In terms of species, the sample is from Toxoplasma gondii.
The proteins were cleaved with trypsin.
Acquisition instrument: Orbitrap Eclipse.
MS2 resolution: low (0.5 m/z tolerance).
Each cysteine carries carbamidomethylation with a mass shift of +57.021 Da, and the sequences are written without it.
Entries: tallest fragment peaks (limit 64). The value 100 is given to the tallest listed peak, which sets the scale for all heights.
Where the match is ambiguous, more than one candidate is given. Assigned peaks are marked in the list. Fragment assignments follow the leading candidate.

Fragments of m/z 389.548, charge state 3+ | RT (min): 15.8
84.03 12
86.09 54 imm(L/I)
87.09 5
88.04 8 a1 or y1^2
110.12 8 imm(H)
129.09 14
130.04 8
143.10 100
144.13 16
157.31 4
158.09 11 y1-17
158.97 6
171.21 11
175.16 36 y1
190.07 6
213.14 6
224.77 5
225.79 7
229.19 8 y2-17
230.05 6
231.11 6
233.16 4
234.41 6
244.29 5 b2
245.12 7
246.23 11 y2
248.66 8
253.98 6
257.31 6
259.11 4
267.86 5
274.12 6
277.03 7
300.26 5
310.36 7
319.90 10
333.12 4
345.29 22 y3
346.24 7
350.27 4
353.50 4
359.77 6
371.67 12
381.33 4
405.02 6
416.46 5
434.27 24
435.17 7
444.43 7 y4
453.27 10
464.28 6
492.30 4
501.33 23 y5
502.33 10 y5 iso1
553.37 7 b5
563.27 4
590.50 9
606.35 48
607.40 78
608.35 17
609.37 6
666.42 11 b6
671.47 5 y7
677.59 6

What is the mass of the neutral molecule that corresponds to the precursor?
That works out to 1165.622 Da: (m/z − 1.00728) × 3.

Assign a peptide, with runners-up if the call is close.
DKDHGLGVVAR [very high, 98%]